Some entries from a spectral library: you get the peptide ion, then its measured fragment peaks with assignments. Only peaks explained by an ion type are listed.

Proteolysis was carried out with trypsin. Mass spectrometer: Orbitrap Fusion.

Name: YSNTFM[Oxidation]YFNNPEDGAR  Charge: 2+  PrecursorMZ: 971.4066
1476.614 : 18 = y12+
1412.618 : 19 = y12-CH4SO+
1329.556 : 32 = y11+
1265.554 : 30 = y11-CH4SO+
1182.516 : 93 = y10+
1019.451 : 72 = y9+
962.904 : 20 = precursor-NH3++
872.386 : 65 = y8+
758.342 : 43 = y7+
644.301 : 100 = y6+
418.203 : 27 = y4+
303.178 : 63 = y3+
175.118 : 24 = y1+
Posterior probability: 0.99